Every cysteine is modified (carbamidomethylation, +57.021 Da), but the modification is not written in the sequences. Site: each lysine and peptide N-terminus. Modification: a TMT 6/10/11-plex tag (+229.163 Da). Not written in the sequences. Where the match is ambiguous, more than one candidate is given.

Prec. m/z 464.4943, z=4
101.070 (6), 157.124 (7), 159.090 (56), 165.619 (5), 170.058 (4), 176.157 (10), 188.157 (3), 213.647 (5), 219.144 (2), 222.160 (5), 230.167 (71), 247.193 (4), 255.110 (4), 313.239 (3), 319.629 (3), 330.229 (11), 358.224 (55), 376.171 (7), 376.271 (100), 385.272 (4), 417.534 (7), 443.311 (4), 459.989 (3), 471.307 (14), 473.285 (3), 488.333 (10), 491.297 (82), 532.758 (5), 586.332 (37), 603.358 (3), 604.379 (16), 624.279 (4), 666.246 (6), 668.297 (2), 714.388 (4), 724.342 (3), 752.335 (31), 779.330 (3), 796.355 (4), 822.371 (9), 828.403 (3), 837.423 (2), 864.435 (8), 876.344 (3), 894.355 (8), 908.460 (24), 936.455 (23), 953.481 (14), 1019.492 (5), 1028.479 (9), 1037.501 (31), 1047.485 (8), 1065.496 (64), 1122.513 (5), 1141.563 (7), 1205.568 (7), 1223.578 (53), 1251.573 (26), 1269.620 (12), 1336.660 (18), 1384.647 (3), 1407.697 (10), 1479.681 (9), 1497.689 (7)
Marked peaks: 376.271 is y1 +K | 491.297 is y2 +D | 604.379 is y3 +L | 1028.479 is y6 +AE[Cation:Ca]W | 1141.563 is y7 +L | 1269.620 is y8 +Q | 1384.647 is y9 +D | 358.224 is b1 +Q | 471.307 is b2 +I | 586.332 is b3 +D | 714.388 is b4 +Q | 1065.496 is b7 +LAE[Cation:Ca] | 1251.573 is b8 +W | 1479.681 is b10 +LD | 473.285 is y2-H2O | 1047.485 is b7-H2O | 330.229 is a1 | 443.311 is a2 | 1037.501 is a7 | 1223.578 is a8 | 459.989 is precursor-H2O++++ | 101.070 is imm Q | 159.090 is imm W | 230.167 is whole tag
Proposed peptides:
1. QIDQLAEWLDK + a calcium ion in place of two protons (+37.947 Da) (site open) (prob. 90%)
Source protein: Calponin-homology (CH) domain-containing protein (NEMVEDRAFT_v1g105300, A7S5D1); Location: 399-409; Protein's organism: Nematostella vectensis; Observed mass: 1853.948 Da

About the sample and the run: The material is from Nematostella vectensis. Experimental condition: material: decellularized mesoglea (extracellular matrix). Digestion enzyme: trypsin. Measured on Q Exactive.